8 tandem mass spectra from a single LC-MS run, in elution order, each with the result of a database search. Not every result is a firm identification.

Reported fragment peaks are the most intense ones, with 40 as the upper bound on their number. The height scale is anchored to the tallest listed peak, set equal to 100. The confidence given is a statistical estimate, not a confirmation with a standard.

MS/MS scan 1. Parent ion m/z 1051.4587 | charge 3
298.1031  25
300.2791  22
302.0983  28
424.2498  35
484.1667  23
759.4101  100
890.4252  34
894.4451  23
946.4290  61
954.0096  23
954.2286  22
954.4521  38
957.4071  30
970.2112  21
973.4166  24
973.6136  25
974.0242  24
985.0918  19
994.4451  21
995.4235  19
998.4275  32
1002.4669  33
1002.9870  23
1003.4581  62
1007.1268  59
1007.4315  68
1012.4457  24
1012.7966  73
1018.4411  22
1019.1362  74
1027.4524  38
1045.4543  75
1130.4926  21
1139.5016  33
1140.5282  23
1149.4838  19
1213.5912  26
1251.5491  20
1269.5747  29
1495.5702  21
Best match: EADGEQDEEEK(+4.03)DDGEAK(+4.03)EIST(+79.97)PTHWSK(+4.03)
Conf.: tentative
Alternatives: EADGEQDEEEK(+4.03)DDGEAK(+4.03)EIS(+79.97)TPTHWSK(+4.03) (speculative)
Ions assigned for the first candidate:
298.1031  25 <b_3-H2O>
300.2791  22 <?>
302.0983  28 <internal DGE>
424.2498  35 <y_3>
484.1667  23 <b_5-H2O>
759.4101  100 <y_6>
890.4252  34 <?>
894.4451  23 <?>
946.4290  61 <?>
954.0096  23 <?>
954.2286  22 <?>
954.4521  38 <?>
957.4071  30 <?>
970.2112  21 <?>
973.4166  24 <?>
973.6136  25 <?>
974.0242  24 <?>
985.0918  19 <?>
994.4451  21 <?>
995.4235  19 <?>
998.4275  32 <?>
1002.4669  33 <y_17-NH3(2+)>
1002.9870  23 <?>
1003.4581  62 <?>
1007.1268  59 <?>
1007.4315  68 <?>
1012.4457  24 <?>
1012.7966  73 <?>
1018.4411  22 <?>
1019.1362  74 <?>
1027.4524  38 <y_8>
1045.4543  75 <precursor-H2O(3+)>
1130.4926  21 <?>
1139.5016  33 <?>
1140.5282  23 <y_9>
1149.4838  19 <?>
1213.5912  26 <?>
1251.5491  20 <y_10-H2O>
1269.5747  29 <y_10>
1495.5702  21 <?>

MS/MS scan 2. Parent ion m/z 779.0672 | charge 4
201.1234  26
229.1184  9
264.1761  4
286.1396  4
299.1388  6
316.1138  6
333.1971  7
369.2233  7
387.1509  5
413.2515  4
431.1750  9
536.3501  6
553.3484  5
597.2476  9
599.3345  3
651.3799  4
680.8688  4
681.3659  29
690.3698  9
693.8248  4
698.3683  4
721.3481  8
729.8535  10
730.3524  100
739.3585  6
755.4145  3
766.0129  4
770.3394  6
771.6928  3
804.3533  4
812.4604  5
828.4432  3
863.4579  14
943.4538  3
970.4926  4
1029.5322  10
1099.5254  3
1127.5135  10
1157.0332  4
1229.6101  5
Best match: DLGS(+79.97)TEDGDGTDDFLT(+79.97)DKEDEKAKPPR picked at isotope +2
Conf.: tentative
Alternatives: DLGST(+79.97)EDGDGTDDFLT(+79.97)DKEDEKAKPPR picked at isotope +2 (speculative); DLGSTEDGDGT(+79.97)DDFLT(+79.97)DKEDEKAKPPR picked at isotope +2 (speculative)
Ions assigned for the first candidate:
201.1234  26 <a_2>
229.1184  9 <b_2>
264.1761  4 <?>
286.1396  4 <b_3>
299.1388  6 <?>
316.1138  6 <?>
333.1971  7 <?>
369.2233  7 <y_3>
387.1509  5 <?>
413.2515  4 <y_7(2+)>
431.1750  9 <?>
536.3501  6 <?>
553.3484  5 <?>
597.2476  9 <?>
599.3345  3 <y_10(2+)>
651.3799  4 <?>
680.8688  4 <?>
681.3659  29 <?>
690.3698  9 <?>
693.8248  4 <?>
698.3683  4 <y_12-H3PO4(2+)>
721.3481  8 <?>
729.8535  10 <?>
730.3524  100 <?>
739.3585  6 <?>
755.4145  3 <?>
766.0129  4 <?>
770.3394  6 <?>
771.6928  3 <?>
804.3533  4 <?>
812.4604  5 <?>
828.4432  3 <y_14-H3PO4(2+)>
863.4579  14 <?>
943.4538  3 <?>
970.4926  4 <?>
1029.5322  10 <?>
1099.5254  3 <?>
1127.5135  10 <?>
1157.0332  4 <?>
1229.6101  5 <?>

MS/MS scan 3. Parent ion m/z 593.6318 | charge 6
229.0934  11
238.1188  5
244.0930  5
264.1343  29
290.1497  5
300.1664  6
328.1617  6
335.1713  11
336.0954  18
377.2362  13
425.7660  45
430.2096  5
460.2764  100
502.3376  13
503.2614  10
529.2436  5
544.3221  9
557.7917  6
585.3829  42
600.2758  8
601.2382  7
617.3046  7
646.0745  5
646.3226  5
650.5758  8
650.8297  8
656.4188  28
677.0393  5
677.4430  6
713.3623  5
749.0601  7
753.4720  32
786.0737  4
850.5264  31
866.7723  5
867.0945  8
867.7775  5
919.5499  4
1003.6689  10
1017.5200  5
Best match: GGNVFAALIQDQS(+79.97)EEEEEEEK(+4.03)HPPK(+4.03)PAK(+4.03)PEK(+4.03)
Conf.: tentative
Ions assigned:
229.0934  11 <b_3>
238.1188  5 <?>
244.0930  5 <?>
264.1343  29 <?>
290.1497  5 <?>
300.1664  6 <a_4>
328.1617  6 <b_4>
335.1713  11 <?>
336.0954  18 <?>
377.2362  13 <y_3>
425.7660  45 <?>
430.2096  5 <?>
460.2764  100 <?>
502.3376  13 <y_9(2+)>
503.2614  10 <?>
529.2436  5 <b_6-NH3>
544.3221  9 <?>
557.7917  6 <?>
585.3829  42 <?>
600.2758  8 <b_7-NH3>
601.2382  7 <?>
617.3046  7 <b_7>
646.0745  5 <?>
646.3226  5 <?>
650.5758  8 <?>
650.8297  8 <?>
656.4188  28 <?>
677.0393  5 <?>
677.4430  6 <y_6>
713.3623  5 <b_8-NH3>
749.0601  7 <?>
753.4720  32 <?>
786.0737  4 <?>
850.5264  31 <?>
866.7723  5 <?>
867.0945  8 <?>
867.7775  5 <?>
919.5499  4 <?>
1003.6689  10 <y_9>
1017.5200  5 <?>

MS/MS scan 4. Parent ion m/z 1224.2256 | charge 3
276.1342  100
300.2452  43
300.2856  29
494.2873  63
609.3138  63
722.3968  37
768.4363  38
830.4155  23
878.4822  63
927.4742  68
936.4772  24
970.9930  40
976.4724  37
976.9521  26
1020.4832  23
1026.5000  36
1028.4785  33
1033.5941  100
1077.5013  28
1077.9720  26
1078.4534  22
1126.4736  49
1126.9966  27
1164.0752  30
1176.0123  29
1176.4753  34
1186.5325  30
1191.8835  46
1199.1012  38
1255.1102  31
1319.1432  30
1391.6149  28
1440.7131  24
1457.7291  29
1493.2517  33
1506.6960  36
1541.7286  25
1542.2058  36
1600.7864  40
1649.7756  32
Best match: FQSQADQDQQASGLQSPPS(+79.97)R(+6.02)DLS(+79.97)PTLIDNSAAK(+4.03)
Conf.: fair
Alternatives: FQSQADQDQQASGLQS(+79.97)PPSR(+6.02)DLS(+79.97)PTLIDNSAAK(+4.03) (speculative)
Ions assigned for the first candidate:
276.1342  100 <b_2>
300.2452  43 <?>
300.2856  29 <?>
494.2873  63 <y_5>
609.3138  63 <y_6>
722.3968  37 <y_7>
768.4363  38 <?>
830.4155  23 <y_15-H3PO4(2+)>
878.4822  63 <?>
927.4742  68 <y_17-H3PO4(2+)>
936.4772  24 <?>
970.9930  40 <y_18-H3PO4(2+)>
976.4724  37 <?>
976.9521  26 <?>
1020.4832  23 <?>
1026.5000  36 <?>
1028.4785  33 <?>
1033.5941  100 <?>
1077.5013  28 <?>
1077.9720  26 <?>
1078.4534  22 <?>
1126.4736  49 <?>
1126.9966  27 <?>
1164.0752  30 <?>
1176.0123  29 <?>
1176.4753  34 <?>
1186.5325  30 <?>
1191.8835  46 <?>
1199.1012  38 <y_23-H3PO4(2+)>
1255.1102  31 <?>
1319.1432  30 <?>
1391.6149  28 <?>
1440.7131  24 <?>
1457.7291  29 <?>
1493.2517  33 <?>
1506.6960  36 <?>
1541.7286  25 <y_29-H3PO4(2+)>
1542.2058  36 <?>
1600.7864  40 <?>
1649.7756  32 <?>

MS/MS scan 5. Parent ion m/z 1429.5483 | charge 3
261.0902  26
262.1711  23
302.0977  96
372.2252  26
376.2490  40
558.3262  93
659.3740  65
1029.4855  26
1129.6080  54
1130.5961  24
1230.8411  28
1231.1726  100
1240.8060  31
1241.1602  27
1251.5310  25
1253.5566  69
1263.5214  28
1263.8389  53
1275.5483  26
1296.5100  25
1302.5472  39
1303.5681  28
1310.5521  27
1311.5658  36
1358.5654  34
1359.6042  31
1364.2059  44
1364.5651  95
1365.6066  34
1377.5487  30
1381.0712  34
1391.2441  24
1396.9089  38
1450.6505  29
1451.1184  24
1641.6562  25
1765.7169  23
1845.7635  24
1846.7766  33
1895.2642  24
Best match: GEDVPS(+79.97)EEEEEEEN(+0.98)GFEDRKDDS(+79.97)DDDGGGWITPSNIK
Conf.: tentative
Ions assigned:
261.0902  26 <?>
262.1711  23 <?>
302.0977  96 <b_3>
372.2252  26 <?>
376.2490  40 <?>
558.3262  93 <y_5>
659.3740  65 <y_6>
1029.4855  26 <y_19-H3PO4(2+)>
1129.6080  54 <y_11>
1130.5961  24 <?>
1230.8411  28 <?>
1231.1726  100 <?>
1240.8060  31 <?>
1241.1602  27 <?>
1251.5310  25 <?>
1253.5566  69 <y_23-H3PO4(2+)>
1263.5214  28 <?>
1263.8389  53 <?>
1275.5483  26 <?>
1296.5100  25 <?>
1302.5472  39 <y_23(2+)>
1303.5681  28 <?>
1310.5521  27 <?>
1311.5658  36 <?>
1358.5654  34 <?>
1359.6042  31 <?>
1364.2059  44 <?>
1364.5651  95 <?>
1365.6066  34 <?>
1377.5487  30 <?>
1381.0712  34 <?>
1391.2441  24 <?>
1396.9089  38 <precursor-H3PO4(3+)>
1450.6505  29 <?>
1451.1184  24 <?>
1641.6562  25 <y_15>
1765.7169  23 <?>
1845.7635  24 <?>
1846.7766  33 <?>
1895.2642  24 <?>

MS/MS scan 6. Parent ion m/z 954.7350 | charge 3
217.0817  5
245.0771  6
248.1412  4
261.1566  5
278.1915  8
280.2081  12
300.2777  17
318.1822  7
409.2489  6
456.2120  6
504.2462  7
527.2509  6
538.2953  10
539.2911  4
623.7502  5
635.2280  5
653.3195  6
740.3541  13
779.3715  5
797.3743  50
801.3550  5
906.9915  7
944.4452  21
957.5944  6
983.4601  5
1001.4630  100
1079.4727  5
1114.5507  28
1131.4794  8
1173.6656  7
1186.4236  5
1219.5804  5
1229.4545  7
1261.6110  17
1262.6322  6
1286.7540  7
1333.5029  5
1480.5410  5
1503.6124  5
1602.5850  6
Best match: AVFGES(+79.97)GGGGGSGEDEQFLGFGSDEEVR(+6.02)
Conf.: fair
Alternatives: AVFGESGGGGGS(+79.97)GEDEQFLGFGSDEEVR(+6.02) (speculative)
Ions assigned for the first candidate:
217.0817  5 <internal ED-CO>
245.0771  6 <internal ED>
248.1412  4 <?>
261.1566  5 <?>
278.1915  8 <?>
280.2081  12 <y_2>
300.2777  17 <?>
318.1822  7 <b_3>
409.2489  6 <y_3>
456.2120  6 <?>
504.2462  7 <b_5>
527.2509  6 <?>
538.2953  10 <y_4>
539.2911  4 <?>
623.7502  5 <?>
635.2280  5 <?>
653.3195  6 <y_5>
740.3541  13 <y_6>
779.3715  5 <y_7-H2O>
797.3743  50 <y_7>
801.3550  5 <b_10-H3PO4>
906.9915  7 <?>
944.4452  21 <y_8>
957.5944  6 <?>
983.4601  5 <y_9-H2O>
1001.4630  100 <y_9>
1079.4727  5 <?>
1114.5507  28 <y_10>
1131.4794  8 <b_14-H3PO4>
1173.6656  7 <?>
1186.4236  5 <?>
1219.5804  5 <?>
1229.4545  7 <b_14>
1261.6110  17 <y_11>
1262.6322  6 <?>
1286.7540  7 <?>
1333.5029  5 <?>
1480.5410  5 <?>
1503.6124  5 <b_17-H3PO4>
1602.5850  6 <?>

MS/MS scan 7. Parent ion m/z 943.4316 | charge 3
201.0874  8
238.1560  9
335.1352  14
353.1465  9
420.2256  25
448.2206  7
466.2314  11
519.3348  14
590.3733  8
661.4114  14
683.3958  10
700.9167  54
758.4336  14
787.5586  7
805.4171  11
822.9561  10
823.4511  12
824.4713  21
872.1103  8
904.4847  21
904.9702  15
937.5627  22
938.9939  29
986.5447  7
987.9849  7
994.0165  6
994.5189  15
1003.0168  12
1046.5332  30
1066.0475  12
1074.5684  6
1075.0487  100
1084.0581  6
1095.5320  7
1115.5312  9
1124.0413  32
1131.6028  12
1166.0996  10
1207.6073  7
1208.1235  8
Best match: EATS(+79.97)LGSQS(+79.97)YEDMR(+6.02)GILYAAPQLR(+6.02)
Conf.: tentative
Alternatives: EAT(+79.97)SLGSQS(+79.97)YEDMR(+6.02)GILYAAPQLR(+6.02) (tentative)
Ions assigned for the first candidate:
201.0874  8 <b_2>
238.1560  9 <?>
335.1352  14 <?>
353.1465  9 <?>
420.2256  25 <?>
448.2206  7 <?>
466.2314  11 <?>
519.3348  14 <y_4>
590.3733  8 <y_5>
661.4114  14 <y_6>
683.3958  10 <?>
700.9167  54 <y_12(2+)>
758.4336  14 <y_13(2+)>
787.5586  7 <?>
805.4171  11 <?>
822.9561  10 <y_14(2+)>
823.4511  12 <y_14(2+)+i>
824.4713  21 <y_7>
872.1103  8 <?>
904.4847  21 <y_15(2+)>
904.9702  15 <?>
937.5627  22 <y_8>
938.9939  29 <y_16-H3PO4(2+)>
986.5447  7 <?>
987.9849  7 <y_16(2+)>
994.0165  6 <?>
994.5189  15 <?>
1003.0168  12 <y_17-H3PO4(2+)>
1046.5332  30 <y_18-H3PO4(2+)>
1066.0475  12 <?>
1074.5684  6 <?>
1075.0487  100 <y_19-H3PO4(2+)>
1084.0581  6 <?>
1095.5320  7 <y_18(2+)>
1115.5312  9 <y_19-NH3(2+)>
1124.0413  32 <y_19(2+)>
1131.6028  12 <y_20-H3PO4(2+)>
1166.0996  10 <?>
1207.6073  7 <?>
1208.1235  8 <?>

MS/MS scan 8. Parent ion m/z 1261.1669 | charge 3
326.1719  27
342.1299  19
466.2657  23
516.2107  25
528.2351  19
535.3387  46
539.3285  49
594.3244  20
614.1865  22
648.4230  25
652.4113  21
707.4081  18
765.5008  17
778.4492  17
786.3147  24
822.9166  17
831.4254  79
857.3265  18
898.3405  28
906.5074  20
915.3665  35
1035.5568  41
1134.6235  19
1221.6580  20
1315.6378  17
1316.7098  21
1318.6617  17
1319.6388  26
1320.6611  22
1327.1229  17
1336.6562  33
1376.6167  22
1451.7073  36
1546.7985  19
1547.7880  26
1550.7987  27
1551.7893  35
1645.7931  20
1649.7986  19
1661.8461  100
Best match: EEKES(+79.97)PFS(+79.97)S(+79.97)EEEEEDVPLDSDVEQALQTFAK
Conf.: fair
Ions assigned:
326.1719  27 <internal PLD>
342.1299  19 <?>
466.2657  23 <y_4>
516.2107  25 <?>
528.2351  19 <internal PLDSD>
535.3387  46 <?>
539.3285  49 <?>
594.3244  20 <y_5>
614.1865  22 <?>
648.4230  25 <?>
652.4113  21 <?>
707.4081  18 <y_6>
765.5008  17 <?>
778.4492  17 <y_7>
786.3147  24 <?>
822.9166  17 <y_15-NH3(2+)>
831.4254  79 <y_15(2+)>
857.3265  18 <?>
898.3405  28 <?>
906.5074  20 <y_8>
915.3665  35 <?>
1035.5568  41 <y_9>
1134.6235  19 <y_10>
1221.6580  20 <?>
1315.6378  17 <?>
1316.7098  21 <?>
1318.6617  17 <y_12-H2O>
1319.6388  26 <y_12-NH3>
1320.6611  22 <?>
1327.1229  17 <?>
1336.6562  33 <y_12>
1376.6167  22 <?>
1451.7073  36 <y_13>
1546.7985  19 <y_14-H2O>
1547.7880  26 <y_14-NH3>
1550.7987  27 <?>
1551.7893  35 <?>
1645.7931  20 <?>
1649.7986  19 <?>
1661.8461  100 <y_15>

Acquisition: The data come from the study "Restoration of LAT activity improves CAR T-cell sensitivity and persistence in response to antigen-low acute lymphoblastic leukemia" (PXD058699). Biological source: Homo sapiens. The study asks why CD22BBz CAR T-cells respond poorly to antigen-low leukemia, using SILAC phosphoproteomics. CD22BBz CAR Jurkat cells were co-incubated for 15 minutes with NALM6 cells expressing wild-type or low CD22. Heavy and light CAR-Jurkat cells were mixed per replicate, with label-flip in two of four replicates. Sample conditions: strain: Jurkat (CD22BBz CAR clone) co-incubated with NALM6; material: cells; time: 15 min co-incubation; extract: phosphopeptides (TiO2 and Fe-NTA enrichment); fraction: high pH fraction 5. The proteins were cleaved with trypsin. Peptides were fragmented with HCD and the spectra were recorded on Q Exactive HF-X.